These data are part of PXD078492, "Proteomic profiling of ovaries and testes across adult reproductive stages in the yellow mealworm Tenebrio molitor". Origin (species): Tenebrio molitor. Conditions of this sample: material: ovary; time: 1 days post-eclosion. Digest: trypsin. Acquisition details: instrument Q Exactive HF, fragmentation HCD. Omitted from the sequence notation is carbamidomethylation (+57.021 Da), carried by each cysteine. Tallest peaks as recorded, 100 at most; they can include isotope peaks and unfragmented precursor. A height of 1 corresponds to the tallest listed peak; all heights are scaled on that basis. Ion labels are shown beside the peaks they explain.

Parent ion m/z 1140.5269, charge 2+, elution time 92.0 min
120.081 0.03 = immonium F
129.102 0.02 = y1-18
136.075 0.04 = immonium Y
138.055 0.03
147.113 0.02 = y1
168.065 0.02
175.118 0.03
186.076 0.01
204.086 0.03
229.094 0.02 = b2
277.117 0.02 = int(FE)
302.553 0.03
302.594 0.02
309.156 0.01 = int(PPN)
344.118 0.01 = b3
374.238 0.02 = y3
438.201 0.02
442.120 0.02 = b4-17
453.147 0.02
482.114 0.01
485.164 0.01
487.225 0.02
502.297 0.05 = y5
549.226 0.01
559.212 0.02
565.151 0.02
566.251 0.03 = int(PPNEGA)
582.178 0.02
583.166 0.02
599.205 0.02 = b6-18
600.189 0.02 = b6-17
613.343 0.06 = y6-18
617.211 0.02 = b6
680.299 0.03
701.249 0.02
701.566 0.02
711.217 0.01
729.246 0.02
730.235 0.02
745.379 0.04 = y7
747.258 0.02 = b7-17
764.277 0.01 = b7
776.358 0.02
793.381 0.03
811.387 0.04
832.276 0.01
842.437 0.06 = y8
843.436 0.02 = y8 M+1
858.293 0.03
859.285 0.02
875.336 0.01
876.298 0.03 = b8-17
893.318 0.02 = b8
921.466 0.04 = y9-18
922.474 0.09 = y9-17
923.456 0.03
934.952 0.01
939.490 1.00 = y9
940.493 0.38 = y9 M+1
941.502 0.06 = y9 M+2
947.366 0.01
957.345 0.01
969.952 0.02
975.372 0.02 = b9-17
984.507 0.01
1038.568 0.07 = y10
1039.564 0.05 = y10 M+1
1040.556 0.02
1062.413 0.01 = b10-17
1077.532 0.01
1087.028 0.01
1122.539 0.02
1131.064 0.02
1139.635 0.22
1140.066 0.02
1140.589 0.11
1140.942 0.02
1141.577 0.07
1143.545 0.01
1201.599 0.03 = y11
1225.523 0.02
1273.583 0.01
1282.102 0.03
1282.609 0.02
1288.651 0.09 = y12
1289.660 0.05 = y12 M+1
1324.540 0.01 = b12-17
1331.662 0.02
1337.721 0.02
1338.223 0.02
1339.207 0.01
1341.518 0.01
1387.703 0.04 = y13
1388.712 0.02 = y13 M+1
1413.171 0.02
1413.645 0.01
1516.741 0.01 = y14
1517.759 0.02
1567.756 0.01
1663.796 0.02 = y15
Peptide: NNDDGTFEVSYVPPNEGANLK, 99%
Mods: none | Monoisotopic mass: 2279.0342 Da | Error: +2.2 ppm | Explained intensity: 63% | Bond coverage: 14 of 20 | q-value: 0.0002 | Protein: Calponin-homology (CH) domain-containing protein (GEV33_006062, A0A8J6HDC3) | Neutral mass: 2279.039 Da | Residues whose order the peaks leave open: D4-T6, N15-E16, G17-A18, N19-L20